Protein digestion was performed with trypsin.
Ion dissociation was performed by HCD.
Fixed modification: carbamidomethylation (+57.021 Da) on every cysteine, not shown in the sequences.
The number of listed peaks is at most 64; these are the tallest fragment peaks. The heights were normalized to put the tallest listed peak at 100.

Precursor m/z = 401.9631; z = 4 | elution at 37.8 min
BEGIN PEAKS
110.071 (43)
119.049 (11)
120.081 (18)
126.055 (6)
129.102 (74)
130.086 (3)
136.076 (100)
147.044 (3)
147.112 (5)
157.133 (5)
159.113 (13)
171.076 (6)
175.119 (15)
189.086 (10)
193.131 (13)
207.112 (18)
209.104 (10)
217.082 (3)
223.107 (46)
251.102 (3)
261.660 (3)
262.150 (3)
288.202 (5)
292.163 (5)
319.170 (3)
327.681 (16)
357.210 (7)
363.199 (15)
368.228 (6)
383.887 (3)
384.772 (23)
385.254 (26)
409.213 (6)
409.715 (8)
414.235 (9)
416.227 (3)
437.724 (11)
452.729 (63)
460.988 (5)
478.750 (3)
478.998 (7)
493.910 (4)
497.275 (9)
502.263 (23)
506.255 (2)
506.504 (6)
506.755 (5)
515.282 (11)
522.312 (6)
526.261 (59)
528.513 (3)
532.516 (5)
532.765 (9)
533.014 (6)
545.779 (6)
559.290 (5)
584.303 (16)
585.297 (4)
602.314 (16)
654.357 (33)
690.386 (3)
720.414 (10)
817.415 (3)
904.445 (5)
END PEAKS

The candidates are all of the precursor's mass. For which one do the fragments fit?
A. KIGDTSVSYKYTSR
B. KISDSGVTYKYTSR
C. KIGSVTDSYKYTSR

Best fit: A

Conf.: near certain, 99%
Assignments:
136.076	imm(Y)
171.076	internal-TS-H2O
175.119	y1
189.086	internal-TS
217.082	internal-DT
223.107	internal-SY-CO
251.102	internal-SY
262.150	y2
292.163	internal-YK
319.170	y5-NH3++
327.681	y5++
363.199	y3
409.213	y6++
414.235	b4
452.729	y7++
497.275	b5-H2O
502.263	y8++
515.282	b5
526.261	y4
545.779	y9++
584.303	b6-H2O
602.314	b6
654.357	y5
817.415	y6
904.445	y7